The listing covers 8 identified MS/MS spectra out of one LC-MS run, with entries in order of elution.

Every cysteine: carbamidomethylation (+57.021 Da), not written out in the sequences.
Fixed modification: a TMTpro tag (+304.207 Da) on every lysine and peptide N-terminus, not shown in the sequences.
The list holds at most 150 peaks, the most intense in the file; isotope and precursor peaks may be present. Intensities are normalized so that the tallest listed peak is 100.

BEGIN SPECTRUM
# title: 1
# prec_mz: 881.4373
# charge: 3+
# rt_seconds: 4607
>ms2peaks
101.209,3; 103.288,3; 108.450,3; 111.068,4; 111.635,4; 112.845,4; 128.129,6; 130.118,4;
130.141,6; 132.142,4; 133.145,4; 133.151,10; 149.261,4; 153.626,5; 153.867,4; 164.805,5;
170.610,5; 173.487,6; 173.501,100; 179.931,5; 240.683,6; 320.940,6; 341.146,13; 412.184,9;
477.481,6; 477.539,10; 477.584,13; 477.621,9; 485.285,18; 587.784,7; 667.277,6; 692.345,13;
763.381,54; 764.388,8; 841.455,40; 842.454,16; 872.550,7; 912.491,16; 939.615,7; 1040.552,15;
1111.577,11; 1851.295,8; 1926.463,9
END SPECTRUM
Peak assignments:
  485.285 y5
  841.455 y9
  912.491 y10
  1040.552 y11
  692.345 b3
  763.381 b4
  341.146 int. PGGE
  412.184 int. PGGEA
  128.129 tag reporter
  130.141 tag reporter
  132.142 tag reporter
  133.145 tag reporter
  133.151 tag reporter
  764.388 b4 iso1
  842.454 y9 iso1
Potential peptides:
#1 EEEAPGGEAAASQAQAPTSAPGGVR - good, 90%
Species: Mus musculus

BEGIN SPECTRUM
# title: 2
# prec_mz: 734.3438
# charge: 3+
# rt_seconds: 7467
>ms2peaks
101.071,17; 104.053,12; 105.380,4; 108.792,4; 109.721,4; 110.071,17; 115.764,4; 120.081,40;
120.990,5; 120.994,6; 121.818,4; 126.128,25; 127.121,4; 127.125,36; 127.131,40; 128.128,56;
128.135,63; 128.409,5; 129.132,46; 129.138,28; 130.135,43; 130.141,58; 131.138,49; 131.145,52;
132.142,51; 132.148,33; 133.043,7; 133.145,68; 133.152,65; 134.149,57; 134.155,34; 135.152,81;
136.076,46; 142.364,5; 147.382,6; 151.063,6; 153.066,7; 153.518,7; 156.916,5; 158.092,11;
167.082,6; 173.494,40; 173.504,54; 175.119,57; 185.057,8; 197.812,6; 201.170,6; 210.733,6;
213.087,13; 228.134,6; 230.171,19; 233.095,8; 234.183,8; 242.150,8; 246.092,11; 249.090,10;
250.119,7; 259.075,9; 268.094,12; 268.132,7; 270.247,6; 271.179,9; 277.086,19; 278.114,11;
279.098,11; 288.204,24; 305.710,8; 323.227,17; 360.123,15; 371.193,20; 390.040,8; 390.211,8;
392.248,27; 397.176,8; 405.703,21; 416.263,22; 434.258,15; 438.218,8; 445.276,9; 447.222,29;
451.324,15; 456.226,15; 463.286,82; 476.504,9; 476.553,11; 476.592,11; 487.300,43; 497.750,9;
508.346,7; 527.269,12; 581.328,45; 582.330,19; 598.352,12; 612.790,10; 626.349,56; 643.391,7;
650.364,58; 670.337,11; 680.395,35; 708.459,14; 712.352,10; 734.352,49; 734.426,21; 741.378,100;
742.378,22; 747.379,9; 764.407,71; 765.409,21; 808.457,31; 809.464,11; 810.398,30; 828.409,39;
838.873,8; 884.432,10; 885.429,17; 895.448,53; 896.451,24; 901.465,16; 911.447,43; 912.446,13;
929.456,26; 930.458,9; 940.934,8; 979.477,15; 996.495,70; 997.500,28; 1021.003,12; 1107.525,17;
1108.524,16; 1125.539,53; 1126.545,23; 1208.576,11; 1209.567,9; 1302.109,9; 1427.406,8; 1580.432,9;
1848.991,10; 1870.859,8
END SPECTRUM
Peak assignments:
  175.119 y1
  288.204 y2
  416.263 y3
  487.300 y4
  650.364 y5
  764.407 y6
  895.448 y7
  996.495 y8
  1125.539 y9
  392.248 b1
  463.286 b2
  626.349 b3
  741.378 b4
  828.409 b5
  929.456 b6
  158.092 y1-NH3
  271.179 y2-NH3
  747.379 y6-NH3
  979.477 y8-NH3
  1107.525 y9-H2O
  1208.576 y10-CH4SO
  445.276 b2-H2O
  810.398 b5-H2O
  911.447 b6-H2O
  598.352 a3
  901.465 a6
  233.095 int. TM
  242.150 int. QI
  246.092 int. MN
  249.090 int. TM[Oxidation]
  250.119 int. NY-CO
  259.075 int. M[Oxidation]E-H2O
  277.086 int. M[Oxidation]E
  278.114 int. NY
  279.098 int. YD
  101.071 Imm-Q
  104.053 Imm-M
  136.076 Imm-Y
  126.128 tag reporter
  127.121 tag reporter
  127.125 tag reporter
  127.131 tag reporter
  128.128 tag reporter
  128.135 tag reporter
  129.132 tag reporter
  129.138 tag reporter
  130.135 tag reporter
  130.141 tag reporter
  131.138 tag reporter
  131.145 tag reporter
  132.142 tag reporter
  132.148 tag reporter
  133.145 tag reporter
  133.152 tag reporter
  134.149 tag reporter
  134.155 tag reporter
  135.152 tag reporter
  742.378 b4 iso1
  765.409 y6 iso1
  896.451 y7 iso1
  912.446 b6-H2O iso1
  930.458 b6 iso1
  997.500 y8 iso1
  1108.524 y9-H2O iso1
  1126.545 y9 iso1
Potential peptides:
#1 SAYDSTM[Oxidation]ETMNYAQIR - firm, 99%
Species: Mus musculus

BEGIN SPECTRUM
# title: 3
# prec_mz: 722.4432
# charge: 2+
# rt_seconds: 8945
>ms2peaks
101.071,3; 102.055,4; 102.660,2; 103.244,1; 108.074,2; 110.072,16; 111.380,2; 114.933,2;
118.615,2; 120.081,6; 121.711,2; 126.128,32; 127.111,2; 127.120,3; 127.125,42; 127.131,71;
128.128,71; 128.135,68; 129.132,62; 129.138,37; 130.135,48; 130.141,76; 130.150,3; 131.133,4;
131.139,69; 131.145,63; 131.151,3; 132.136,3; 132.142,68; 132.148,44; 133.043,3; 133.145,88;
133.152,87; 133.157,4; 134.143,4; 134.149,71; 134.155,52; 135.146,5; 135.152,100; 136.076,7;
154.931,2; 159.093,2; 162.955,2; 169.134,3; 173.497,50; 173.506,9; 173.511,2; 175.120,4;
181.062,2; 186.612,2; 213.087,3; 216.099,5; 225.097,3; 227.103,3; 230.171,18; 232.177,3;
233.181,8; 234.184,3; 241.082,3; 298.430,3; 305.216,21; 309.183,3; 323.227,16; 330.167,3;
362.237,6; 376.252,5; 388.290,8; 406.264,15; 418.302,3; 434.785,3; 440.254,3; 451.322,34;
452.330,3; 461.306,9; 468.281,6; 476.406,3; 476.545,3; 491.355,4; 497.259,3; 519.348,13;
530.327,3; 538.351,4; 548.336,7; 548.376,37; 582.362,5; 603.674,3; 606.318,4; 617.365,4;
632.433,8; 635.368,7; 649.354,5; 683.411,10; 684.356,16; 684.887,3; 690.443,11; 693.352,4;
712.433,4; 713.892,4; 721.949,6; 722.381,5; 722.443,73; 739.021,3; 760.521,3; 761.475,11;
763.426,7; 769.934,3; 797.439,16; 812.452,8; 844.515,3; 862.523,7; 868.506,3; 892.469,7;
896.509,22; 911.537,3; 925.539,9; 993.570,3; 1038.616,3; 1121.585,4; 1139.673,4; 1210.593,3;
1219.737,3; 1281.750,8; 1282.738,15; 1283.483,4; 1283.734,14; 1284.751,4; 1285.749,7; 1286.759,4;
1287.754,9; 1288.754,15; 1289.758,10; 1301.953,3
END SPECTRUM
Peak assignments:
  451.322 y1
  582.362 y2
  683.411 y3
  812.452 y4
  925.539 y5
  1038.616 y6
  406.264 b1
  519.348 b2
  632.433 b3
  761.475 b4
  862.523 b5
  993.570 b6
  844.515 b5-H2O
  491.355 a2
  722.443 precursor^2
  102.055 Imm-E
  305.216 cleaved tag
  126.128 tag reporter
  127.120 tag reporter
  127.125 tag reporter
  127.131 tag reporter
  128.128 tag reporter
  128.135 tag reporter
  129.132 tag reporter
  129.138 tag reporter
  130.135 tag reporter
  130.141 tag reporter
  131.133 tag reporter
  131.139 tag reporter
  131.145 tag reporter
  131.151 tag reporter
  132.136 tag reporter
  132.142 tag reporter
  132.148 tag reporter
  133.145 tag reporter
  133.152 tag reporter
  133.157 tag reporter
  134.143 tag reporter
  134.149 tag reporter
  134.155 tag reporter
  135.146 tag reporter
  135.152 tag reporter
Potential peptides:
#1 TIIETMK - firm, 99%
Species: Mus musculus

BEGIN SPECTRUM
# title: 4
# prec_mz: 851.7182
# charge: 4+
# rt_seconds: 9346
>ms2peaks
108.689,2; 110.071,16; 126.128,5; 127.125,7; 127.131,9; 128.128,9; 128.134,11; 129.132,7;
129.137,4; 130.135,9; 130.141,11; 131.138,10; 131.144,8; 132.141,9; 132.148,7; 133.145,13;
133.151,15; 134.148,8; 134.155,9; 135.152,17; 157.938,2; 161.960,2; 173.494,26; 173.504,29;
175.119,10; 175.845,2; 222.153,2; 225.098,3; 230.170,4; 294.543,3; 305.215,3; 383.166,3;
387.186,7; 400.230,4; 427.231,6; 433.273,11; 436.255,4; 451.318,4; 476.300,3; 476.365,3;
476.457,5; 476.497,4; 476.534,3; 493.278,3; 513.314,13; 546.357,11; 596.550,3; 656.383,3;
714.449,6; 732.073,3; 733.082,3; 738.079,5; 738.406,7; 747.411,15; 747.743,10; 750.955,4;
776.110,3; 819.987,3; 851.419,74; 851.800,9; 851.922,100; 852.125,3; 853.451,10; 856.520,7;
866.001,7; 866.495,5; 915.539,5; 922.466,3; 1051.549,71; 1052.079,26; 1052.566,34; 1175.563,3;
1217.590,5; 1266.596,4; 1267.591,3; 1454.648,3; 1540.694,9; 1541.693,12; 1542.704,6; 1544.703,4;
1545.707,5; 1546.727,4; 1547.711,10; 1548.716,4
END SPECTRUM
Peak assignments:
  175.119 y1
  400.230 y3
  513.314 y4
  853.451 y7
  427.231 y7^2
  1051.549 y9
  433.273 b1
  546.357 b2
  714.449 b4
  856.520 b6
  750.955 b9^2
  866.001 b11^2
  915.539 b12^2
  1052.079 b15^2
  747.411 b16^3
  387.186 int. EVTG
  110.071 Imm-H
  305.215 cleaved tag
  126.128 tag reporter
  127.125 tag reporter
  127.131 tag reporter
  128.128 tag reporter
  128.134 tag reporter
  129.132 tag reporter
  129.137 tag reporter
  130.135 tag reporter
  130.141 tag reporter
  131.138 tag reporter
  131.144 tag reporter
  132.141 tag reporter
  132.148 tag reporter
  133.145 tag reporter
  133.151 tag reporter
  134.148 tag reporter
  134.155 tag reporter
  135.152 tag reporter
  747.743 b16^3 iso1
  866.495 b11^2 iso1
Potential peptides:
#1 QLPAAAPDKTEVTGDHIPTPQDLPQR - firm, 99%
Species: Mus musculus

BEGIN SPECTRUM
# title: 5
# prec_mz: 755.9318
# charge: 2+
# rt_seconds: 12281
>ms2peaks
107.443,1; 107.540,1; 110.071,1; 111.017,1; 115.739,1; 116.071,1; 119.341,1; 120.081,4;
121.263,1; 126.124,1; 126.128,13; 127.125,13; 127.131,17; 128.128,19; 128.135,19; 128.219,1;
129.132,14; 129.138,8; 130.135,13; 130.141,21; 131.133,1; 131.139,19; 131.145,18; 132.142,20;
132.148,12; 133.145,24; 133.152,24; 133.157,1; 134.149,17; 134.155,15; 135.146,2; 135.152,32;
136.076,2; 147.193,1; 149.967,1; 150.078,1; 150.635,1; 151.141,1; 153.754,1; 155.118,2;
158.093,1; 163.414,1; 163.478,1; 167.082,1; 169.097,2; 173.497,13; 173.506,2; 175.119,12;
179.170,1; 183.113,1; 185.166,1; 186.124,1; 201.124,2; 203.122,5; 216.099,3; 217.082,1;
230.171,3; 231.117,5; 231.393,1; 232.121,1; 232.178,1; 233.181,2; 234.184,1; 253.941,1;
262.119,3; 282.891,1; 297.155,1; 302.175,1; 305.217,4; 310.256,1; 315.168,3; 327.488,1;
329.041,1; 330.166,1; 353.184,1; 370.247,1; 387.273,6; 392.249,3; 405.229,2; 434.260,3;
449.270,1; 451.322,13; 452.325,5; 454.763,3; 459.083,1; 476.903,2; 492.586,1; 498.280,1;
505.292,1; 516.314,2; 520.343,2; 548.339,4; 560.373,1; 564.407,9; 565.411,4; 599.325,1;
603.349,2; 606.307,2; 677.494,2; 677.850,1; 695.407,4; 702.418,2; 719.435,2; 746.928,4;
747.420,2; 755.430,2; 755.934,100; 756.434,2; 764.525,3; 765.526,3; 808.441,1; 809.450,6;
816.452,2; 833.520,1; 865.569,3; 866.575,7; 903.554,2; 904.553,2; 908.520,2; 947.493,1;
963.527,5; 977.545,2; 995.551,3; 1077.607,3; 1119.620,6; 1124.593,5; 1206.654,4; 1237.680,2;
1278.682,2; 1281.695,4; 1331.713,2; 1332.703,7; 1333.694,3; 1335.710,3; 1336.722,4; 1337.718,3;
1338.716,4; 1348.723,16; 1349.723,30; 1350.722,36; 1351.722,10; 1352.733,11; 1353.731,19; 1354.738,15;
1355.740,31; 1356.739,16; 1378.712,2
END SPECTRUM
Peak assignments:
  175.119 y1
  387.273 y3
  516.314 y4
  603.349 y5
  302.175 y5^2
  702.418 y6
  816.452 y7
  963.527 y8
  1119.620 y10
  392.249 b1
  449.270 b2
  548.339 b3
  695.407 b4
  809.450 b5
  908.520 b6
  995.551 b7
  1124.593 b8
  1237.680 b9
  158.093 y1-NH3
  370.247 y3-NH3
  977.545 b7-H2O
  520.343 a3
  746.928 precursor-H2O^2
  747.420 precursor-NH3^2
  755.934 precursor^2
  330.166 int. SEL
  120.081 Imm-F
  305.217 cleaved tag
  126.124 tag reporter
  126.128 tag reporter
  127.125 tag reporter
  127.131 tag reporter
  128.128 tag reporter
  128.135 tag reporter
  129.132 tag reporter
  129.138 tag reporter
  130.135 tag reporter
  130.141 tag reporter
  131.133 tag reporter
  131.139 tag reporter
  131.145 tag reporter
  132.142 tag reporter
  132.148 tag reporter
  133.145 tag reporter
  133.152 tag reporter
  133.157 tag reporter
  134.149 tag reporter
  134.155 tag reporter
  135.146 tag reporter
  135.152 tag reporter
  756.434 precursor^2 iso1
Potential peptides:
#1 SGVFNVSELVR - firm, 99%

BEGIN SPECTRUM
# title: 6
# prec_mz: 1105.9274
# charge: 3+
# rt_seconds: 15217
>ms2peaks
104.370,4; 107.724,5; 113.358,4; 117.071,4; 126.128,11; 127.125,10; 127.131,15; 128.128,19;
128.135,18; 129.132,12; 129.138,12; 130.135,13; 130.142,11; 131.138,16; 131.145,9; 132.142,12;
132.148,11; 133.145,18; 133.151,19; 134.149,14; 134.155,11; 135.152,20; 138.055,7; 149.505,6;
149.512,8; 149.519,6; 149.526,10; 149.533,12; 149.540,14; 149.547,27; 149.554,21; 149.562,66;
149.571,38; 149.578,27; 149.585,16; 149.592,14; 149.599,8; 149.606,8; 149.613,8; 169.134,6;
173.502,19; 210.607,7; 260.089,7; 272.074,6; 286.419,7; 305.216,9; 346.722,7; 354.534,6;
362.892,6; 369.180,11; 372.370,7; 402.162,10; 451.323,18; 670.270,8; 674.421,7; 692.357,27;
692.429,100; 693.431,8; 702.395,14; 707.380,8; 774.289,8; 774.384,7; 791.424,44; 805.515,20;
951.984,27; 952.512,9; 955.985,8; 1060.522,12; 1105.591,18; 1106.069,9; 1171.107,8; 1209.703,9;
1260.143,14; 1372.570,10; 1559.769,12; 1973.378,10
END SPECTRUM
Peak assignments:
  451.323 y1
  692.429 y4
  346.722 y4^2
  805.515 y5
  692.357 b4
  791.424 b5
  1060.522 b8
  1559.769 b13
  674.421 y4-H2O
  369.180 int. DVPG
  305.216 cleaved tag
  126.128 tag reporter
  127.125 tag reporter
  127.131 tag reporter
  128.128 tag reporter
  128.135 tag reporter
  129.132 tag reporter
  129.138 tag reporter
  130.135 tag reporter
  130.142 tag reporter
  131.138 tag reporter
  131.145 tag reporter
  132.142 tag reporter
  132.148 tag reporter
  133.145 tag reporter
  133.151 tag reporter
  134.149 tag reporter
  134.155 tag reporter
  135.152 tag reporter
  693.431 y4 iso1
Potential peptides:
#1 ANSDVPGDVADDVPVAQETVQVIPGSK - good, 90%
Species: Mus musculus

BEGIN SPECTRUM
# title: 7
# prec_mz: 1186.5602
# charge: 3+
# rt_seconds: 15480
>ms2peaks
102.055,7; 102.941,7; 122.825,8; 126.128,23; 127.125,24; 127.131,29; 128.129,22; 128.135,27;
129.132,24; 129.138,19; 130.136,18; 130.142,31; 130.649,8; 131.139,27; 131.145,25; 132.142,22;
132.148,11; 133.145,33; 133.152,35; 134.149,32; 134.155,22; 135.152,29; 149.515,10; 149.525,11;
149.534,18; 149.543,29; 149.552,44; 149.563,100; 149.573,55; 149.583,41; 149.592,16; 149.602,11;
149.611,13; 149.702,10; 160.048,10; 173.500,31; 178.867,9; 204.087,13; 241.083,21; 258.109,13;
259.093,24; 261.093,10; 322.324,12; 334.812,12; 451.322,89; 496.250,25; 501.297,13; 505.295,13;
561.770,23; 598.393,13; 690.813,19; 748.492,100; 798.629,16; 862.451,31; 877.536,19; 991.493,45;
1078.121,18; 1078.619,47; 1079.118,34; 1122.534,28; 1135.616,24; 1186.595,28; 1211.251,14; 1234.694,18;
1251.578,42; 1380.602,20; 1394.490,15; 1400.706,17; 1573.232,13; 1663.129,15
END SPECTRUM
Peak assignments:
  451.322 y1
  748.492 y4
  877.536 y5
  1135.616 y7
  1234.694 y8
  505.295 b2
  862.451 b5
  991.493 b6
  1122.534 b7
  1251.578 b8
  102.055 Imm-E
  126.128 tag reporter
  127.125 tag reporter
  127.131 tag reporter
  128.129 tag reporter
  128.135 tag reporter
  129.132 tag reporter
  129.138 tag reporter
  130.136 tag reporter
  130.142 tag reporter
  131.139 tag reporter
  131.145 tag reporter
  132.142 tag reporter
  132.148 tag reporter
  133.145 tag reporter
  133.152 tag reporter
  134.149 tag reporter
  134.155 tag reporter
  135.152 tag reporter
Potential peptides:
#1 AEVEEEMEEEEAEEEQVVEEEPTVK - good, 90%
Species: Mus musculus

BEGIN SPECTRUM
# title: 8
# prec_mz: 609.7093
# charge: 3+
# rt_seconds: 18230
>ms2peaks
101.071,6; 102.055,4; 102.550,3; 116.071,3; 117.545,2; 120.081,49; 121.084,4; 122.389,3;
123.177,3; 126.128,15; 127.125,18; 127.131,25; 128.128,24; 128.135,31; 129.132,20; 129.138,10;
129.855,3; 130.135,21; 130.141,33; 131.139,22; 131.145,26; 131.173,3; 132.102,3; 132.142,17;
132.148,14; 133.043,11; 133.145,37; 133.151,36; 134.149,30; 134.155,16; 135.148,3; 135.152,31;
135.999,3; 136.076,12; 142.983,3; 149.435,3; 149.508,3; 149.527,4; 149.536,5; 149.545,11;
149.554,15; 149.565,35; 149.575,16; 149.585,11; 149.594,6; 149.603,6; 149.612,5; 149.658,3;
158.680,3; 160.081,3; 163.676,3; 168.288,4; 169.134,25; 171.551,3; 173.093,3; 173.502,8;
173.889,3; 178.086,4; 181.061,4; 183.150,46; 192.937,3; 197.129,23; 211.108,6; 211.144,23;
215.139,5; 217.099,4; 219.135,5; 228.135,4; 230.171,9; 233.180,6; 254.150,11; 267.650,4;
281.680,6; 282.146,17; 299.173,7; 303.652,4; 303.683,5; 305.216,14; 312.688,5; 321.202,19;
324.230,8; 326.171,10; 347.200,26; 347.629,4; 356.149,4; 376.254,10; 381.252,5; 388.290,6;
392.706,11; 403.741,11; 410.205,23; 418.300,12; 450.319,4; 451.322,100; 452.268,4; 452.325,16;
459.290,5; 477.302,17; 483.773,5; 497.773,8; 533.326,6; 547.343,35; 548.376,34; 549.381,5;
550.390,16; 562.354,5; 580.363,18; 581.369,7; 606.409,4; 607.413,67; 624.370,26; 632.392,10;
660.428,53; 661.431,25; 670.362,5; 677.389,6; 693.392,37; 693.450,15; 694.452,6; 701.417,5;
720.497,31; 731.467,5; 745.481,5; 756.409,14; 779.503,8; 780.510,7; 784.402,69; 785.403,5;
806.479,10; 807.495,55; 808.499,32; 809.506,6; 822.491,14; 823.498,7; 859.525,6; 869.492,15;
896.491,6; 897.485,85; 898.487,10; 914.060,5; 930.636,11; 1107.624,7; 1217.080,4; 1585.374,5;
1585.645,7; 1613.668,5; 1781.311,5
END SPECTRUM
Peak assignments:
  451.322 y1
  550.390 y2
  607.413 y3
  720.497 y4
  930.636 y6
  376.254 b1
  477.302 b2
  624.370 b3
  784.402 b4
  897.485 b5
  1107.624 b7
  459.290 b2-H2O
  756.409 a4
  869.492 a5
  914.060 precursor^2
  324.230 int. LPI
  381.252 int. PILG
  120.081 Imm-F
  133.043 Imm-C(cam)
  305.216 cleaved tag
  126.128 tag reporter
  127.125 tag reporter
  127.131 tag reporter
  128.128 tag reporter
  128.135 tag reporter
  129.132 tag reporter
  129.138 tag reporter
  130.135 tag reporter
  130.141 tag reporter
  131.139 tag reporter
  131.145 tag reporter
  132.142 tag reporter
  132.148 tag reporter
  133.145 tag reporter
  133.151 tag reporter
  134.149 tag reporter
  134.155 tag reporter
  135.148 tag reporter
  135.152 tag reporter
  121.084 Imm-F iso1
  452.325 y1 iso1
  785.403 b4 iso1
  898.487 b5 iso1
Potential peptides:
#1 ATFCLPILGVK - firm, 99%
Species: Mus musculus

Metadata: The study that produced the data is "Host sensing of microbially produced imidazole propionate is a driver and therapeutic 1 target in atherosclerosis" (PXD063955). Source species: Mus musculus. The proteins underwent trypsin digestion. The instrument in this experiment was Orbitrap Fusion; ions were fragmented by HCD.